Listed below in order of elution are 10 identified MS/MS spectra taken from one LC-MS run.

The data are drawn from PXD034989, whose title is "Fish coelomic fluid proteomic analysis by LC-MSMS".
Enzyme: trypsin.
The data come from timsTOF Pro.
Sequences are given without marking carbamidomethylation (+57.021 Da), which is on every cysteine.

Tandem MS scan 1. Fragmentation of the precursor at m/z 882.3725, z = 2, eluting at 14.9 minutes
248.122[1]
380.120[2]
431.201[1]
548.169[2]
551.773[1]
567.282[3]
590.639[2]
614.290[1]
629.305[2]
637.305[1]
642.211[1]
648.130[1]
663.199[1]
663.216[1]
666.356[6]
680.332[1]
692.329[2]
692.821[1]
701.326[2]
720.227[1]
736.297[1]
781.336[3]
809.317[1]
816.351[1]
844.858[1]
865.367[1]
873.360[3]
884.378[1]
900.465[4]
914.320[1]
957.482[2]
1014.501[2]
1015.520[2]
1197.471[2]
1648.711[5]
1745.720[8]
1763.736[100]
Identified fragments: 567.282 -> y4, 666.356 -> y5, 900.465 -> y7, 957.482 -> y8, 1014.501 -> y9, 637.305 -> y12++, 701.326 -> y13++, 781.336 -> y14++, 1648.711 -> y15, 548.169 -> b5, 663.199 -> b6, 1197.471 -> b12, 692.329 -> y13-H2O++, 692.821 -> y13-NH3++, 816.351 -> y15-NH3++, 873.360 -> prec-H2O++, 1763.736 -> prec
Likeliest peptide: DSCQGDSGGPHVTQYR
Match probability: 0.99
Theoretical neutral mass: 1762.7329 Da; Cleavages seen: 11 of 15; Stretches of unproven order: P10-H11, T13-R16

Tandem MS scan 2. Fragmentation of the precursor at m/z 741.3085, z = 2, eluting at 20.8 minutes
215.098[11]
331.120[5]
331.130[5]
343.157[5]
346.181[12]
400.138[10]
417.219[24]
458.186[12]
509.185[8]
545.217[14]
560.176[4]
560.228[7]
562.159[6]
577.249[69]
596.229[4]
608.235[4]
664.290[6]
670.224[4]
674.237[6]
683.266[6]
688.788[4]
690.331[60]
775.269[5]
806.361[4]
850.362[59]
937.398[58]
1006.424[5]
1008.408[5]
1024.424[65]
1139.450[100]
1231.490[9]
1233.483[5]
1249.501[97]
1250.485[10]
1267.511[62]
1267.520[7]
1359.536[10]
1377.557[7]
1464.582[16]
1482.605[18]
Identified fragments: 346.181 -> y3, 417.219 -> y4, 577.249 -> y5, 690.331 -> y6, 850.362 -> y7, 937.398 -> y8, 1024.424 -> y9, 1139.450 -> y10, 1267.511 -> y11, 343.157 -> b3, 458.186 -> b4, 545.217 -> b5, 1250.485 -> b11, 560.228 -> y5-NH3, 1006.424 -> y9-H2O, 1249.501 -> y11-H2O
Likeliest peptide: DVQDSSCLCANGR
Match probability: 0.99
Theoretical neutral mass: 1480.6035 Da; Cleavages seen: 10 of 12; Stretches of unproven order: D1-V2, G12-R13

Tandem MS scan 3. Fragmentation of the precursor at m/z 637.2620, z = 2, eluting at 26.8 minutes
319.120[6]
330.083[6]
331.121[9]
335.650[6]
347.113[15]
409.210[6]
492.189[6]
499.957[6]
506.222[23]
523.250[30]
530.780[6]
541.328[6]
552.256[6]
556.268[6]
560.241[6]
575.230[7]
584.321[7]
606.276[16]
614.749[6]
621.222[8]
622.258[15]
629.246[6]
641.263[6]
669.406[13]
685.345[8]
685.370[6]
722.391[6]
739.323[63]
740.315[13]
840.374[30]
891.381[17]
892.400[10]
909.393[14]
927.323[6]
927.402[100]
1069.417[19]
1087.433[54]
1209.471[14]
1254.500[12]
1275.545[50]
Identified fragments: 409.210 -> y3, 523.250 -> y4, 739.323 -> y6, 840.374 -> y7, 927.402 -> y8, 1087.433 -> y9, 347.113 -> b2, 506.222 -> y4-NH3, 909.393 -> y8-H2O, 1069.417 -> y9-H2O, 319.120 -> a2, 331.121 -> TDN internal
Likeliest peptide: WCSTTDNFDK
Match probability: 0.99
Theoretical neutral mass: 1272.5081 Da; Cleavages seen: 6 of 9; Stretches of unproven order: T5-D6, F8-K10

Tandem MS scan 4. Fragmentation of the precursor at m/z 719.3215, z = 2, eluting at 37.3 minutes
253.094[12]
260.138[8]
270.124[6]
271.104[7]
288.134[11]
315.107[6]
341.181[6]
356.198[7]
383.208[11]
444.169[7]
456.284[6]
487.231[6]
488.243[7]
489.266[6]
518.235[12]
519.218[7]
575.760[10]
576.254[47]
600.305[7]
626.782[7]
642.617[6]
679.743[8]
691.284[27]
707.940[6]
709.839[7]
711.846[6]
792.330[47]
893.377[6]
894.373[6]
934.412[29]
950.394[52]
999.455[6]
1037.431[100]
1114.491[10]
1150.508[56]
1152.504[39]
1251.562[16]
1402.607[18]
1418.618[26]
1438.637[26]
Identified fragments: 576.254 -> y5, 691.284 -> y6, 792.330 -> y7, 893.377 -> y8, 950.394 -> y9, 1037.431 -> y10, 519.218 -> y10++, 1150.508 -> y11, 575.760 -> y11++, 1251.562 -> y12, 288.134 -> b2, 270.124 -> b2-H2O, 383.208 -> b3-H2O, 260.138 -> a2, 894.373 -> y8 iso1
Likeliest peptide: WTISGTTDGPCSR
Match probability: 0.99
Theoretical neutral mass: 1436.6354 Da; Cleavages seen: 8 of 12; Stretches of unproven order: G9-R13

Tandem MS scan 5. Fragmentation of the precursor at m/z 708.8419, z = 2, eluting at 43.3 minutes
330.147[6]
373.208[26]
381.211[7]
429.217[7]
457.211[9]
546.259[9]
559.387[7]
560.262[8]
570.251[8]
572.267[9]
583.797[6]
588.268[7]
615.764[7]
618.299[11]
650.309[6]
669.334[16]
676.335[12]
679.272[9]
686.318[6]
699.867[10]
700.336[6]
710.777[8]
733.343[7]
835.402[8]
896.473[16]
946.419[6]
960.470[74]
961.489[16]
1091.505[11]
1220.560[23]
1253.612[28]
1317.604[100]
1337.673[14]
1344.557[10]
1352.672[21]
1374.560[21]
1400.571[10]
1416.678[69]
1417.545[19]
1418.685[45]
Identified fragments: 373.208 -> y3, 960.470 -> y8, 1091.505 -> y9, 546.259 -> y9++, 1220.560 -> y10, 1317.604 -> y11, 457.211 -> b4, 896.473 -> y8-CH4SO, 1253.612 -> y11-CH4SO, 429.217 -> a4, 1416.678 -> prec, 588.268 -> PEM[+15.9949]TL internal
Likeliest peptide: VPEMPEM[+15.9949]TLPEK
Match probability: 0.90
Theoretical neutral mass: 1415.6676 Da; Cleavages seen: 5 of 11; Stretches of unproven order: P5-L9, P10-K12

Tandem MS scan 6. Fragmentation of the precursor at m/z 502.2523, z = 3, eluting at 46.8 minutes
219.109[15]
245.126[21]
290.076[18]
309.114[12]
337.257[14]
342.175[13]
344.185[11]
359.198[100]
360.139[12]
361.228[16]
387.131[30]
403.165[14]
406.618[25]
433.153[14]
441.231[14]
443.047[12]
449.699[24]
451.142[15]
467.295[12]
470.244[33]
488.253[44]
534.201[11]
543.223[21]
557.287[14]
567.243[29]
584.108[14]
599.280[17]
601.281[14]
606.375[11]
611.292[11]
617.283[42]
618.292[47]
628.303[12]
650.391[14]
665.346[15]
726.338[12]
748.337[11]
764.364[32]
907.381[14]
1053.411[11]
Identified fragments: 359.198 -> y3, 488.253 -> y4, 617.283 -> y5, 764.364 -> y6, 1053.411 -> y8, 245.126 -> y2-NH3, 342.175 -> y3-NH3, 470.244 -> y4-H2O, 599.280 -> y5-H2O, 567.243 -> y9-NH3++, 337.257 -> b3-H2O, 290.076 -> EC internal, 387.131 -> PEC internal
Likeliest peptide: LKIPECFEEPSR
Match probability: 0.90
Theoretical neutral mass: 1503.7392 Da; Cleavages seen: 5 of 11; Stretches of unproven order: L1-P4, E5-C6, P10-R12

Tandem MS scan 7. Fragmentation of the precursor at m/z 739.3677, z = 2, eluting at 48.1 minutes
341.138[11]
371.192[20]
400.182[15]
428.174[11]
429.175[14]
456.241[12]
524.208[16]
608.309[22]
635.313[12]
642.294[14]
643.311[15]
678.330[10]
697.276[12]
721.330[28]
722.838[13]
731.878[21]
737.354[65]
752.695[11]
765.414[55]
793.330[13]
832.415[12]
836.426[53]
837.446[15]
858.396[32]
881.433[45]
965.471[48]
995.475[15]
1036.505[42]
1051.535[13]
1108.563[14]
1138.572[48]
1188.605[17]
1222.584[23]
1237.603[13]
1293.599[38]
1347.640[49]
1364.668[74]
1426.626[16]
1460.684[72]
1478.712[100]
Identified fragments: 608.309 -> y5, 737.354 -> y6, 836.426 -> y7, 965.471 -> y8, 1036.505 -> y9, 1222.584 -> y11, 1293.599 -> y12, 371.192 -> b4
Likeliest peptide: AIADAAEVENYGVR
Match probability: 0.99
Theoretical neutral mass: 1476.7209 Da; Cleavages seen: 8 of 13; Stretches of unproven order: A1-I2, N10-R14
Likely also present: NPESNTAGLDVFSK (2+), giving 428.174 -> b4, 765.414 -> y7, 1051.535 -> y10, 1138.572 -> y11, 1364.668 -> y13

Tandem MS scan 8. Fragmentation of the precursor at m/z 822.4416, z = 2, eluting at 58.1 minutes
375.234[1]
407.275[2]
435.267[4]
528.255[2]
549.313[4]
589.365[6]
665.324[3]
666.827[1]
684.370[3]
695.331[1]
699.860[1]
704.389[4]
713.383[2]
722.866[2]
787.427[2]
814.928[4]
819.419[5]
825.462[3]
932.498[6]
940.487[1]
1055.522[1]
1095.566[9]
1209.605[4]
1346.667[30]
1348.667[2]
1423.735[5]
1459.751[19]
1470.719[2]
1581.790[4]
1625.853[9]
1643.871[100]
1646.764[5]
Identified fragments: 375.234 -> y3, 589.365 -> y5, 704.389 -> y6, 819.419 -> y7, 932.498 -> y8, 1095.566 -> y9, 1209.605 -> y10, 1346.667 -> y11, 1459.751 -> y12, 435.267 -> b4, 549.313 -> b5, 825.462 -> b7, 940.487 -> b8, 1055.522 -> b9, 528.255 -> b9++, 665.324 -> y11-NH3++, 407.275 -> a4, 1643.871 -> prec
Likeliest peptide: AILHNYIDDTITVR
Match probability: 0.99
Theoretical neutral mass: 1642.8679 Da; Cleavages seen: 9 of 13; Stretches of unproven order: A1-I2, T10-I11, T12-R14

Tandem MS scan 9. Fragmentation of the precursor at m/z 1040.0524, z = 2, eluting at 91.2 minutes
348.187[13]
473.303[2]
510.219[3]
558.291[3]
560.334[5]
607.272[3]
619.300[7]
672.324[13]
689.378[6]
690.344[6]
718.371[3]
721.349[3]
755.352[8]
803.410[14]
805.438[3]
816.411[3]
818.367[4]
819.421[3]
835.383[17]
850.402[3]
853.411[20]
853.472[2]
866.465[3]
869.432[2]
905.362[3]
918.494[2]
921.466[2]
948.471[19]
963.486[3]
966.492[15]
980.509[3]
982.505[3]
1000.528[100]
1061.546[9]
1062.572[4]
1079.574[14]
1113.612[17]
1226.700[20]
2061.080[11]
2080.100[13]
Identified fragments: 473.303 -> y4, 560.334 -> y5, 689.378 -> y6, 1000.528 -> y9, 1113.612 -> y10, 1226.700 -> y11, 866.465 -> y15++, 348.187 -> b3, 690.344 -> b6, 853.411 -> b7, 966.492 -> b8, 1079.574 -> b9, 982.505 -> y9-H2O, 558.291 -> b5-H2O, 672.324 -> b6-H2O, 835.383 -> b7-H2O, 948.471 -> b8-H2O, 1061.546 -> b9-H2O
Likeliest peptide: VFTLDNYLLPVDESINVK
Match probability: 0.90
Theoretical neutral mass: 2078.0936 Da; Cleavages seen: 8 of 17; Stretches of unproven order: V1-T3, L4-N6, P10-D12, I15-K18

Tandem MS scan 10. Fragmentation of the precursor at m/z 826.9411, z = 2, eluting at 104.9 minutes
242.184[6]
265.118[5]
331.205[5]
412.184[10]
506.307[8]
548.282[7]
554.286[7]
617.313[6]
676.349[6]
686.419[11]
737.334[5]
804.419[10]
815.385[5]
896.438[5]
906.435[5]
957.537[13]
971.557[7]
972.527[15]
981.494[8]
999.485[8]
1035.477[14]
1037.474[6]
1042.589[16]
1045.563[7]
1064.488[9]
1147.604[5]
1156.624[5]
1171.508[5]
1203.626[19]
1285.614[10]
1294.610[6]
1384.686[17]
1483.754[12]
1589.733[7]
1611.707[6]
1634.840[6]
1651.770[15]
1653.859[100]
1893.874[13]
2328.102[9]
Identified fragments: 331.205 -> y3, 686.419 -> y6, 971.557 -> y9, 1042.589 -> y10, 265.118 -> b2, 412.184 -> b3
Likeliest peptide: TYFAGAAADVLEIGVR
Match probability: 0.90
Theoretical neutral mass: 1651.8570 Da; Cleavages seen: 6 of 15; Stretches of unproven order: T1-Y2, A4-A6, A8-V10, L11-I13, G14-R16